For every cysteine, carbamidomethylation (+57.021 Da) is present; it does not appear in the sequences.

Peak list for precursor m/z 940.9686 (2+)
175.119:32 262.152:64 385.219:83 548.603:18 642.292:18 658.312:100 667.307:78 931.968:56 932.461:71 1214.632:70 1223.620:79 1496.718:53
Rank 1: RLDSADVLTKDEFESR 0.90
Chemical formula: C79H129N23O30
Monoisotopic mass: 1879.9276 Da
Precursor mass error: -2.6 ppm
Intensity explained: 95%
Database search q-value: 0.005
Protein: Putative ABC transport system permease protein (SAMN04488557_2896, A0A1I7NQE3)
Assignments: 658.312: b6, 385.219: b3, 1223.620: y10, 667.307: y5, 932.461: parent-NH3^2, 1214.632: b11, 262.152: y2, 931.968: parent-H2O^2, 1496.718: y13, 175.119: y1

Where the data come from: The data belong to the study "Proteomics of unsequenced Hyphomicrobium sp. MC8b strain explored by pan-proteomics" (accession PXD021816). This one is from Hyphomicrobium sp. MC8b. Conditions of this sample: strain: MC8b; material: cells; medium: mineral minimal medium; time: exponential phase; genome: PRJEB40967. Enzyme: trypsin. Instrument used: Q Exactive HF.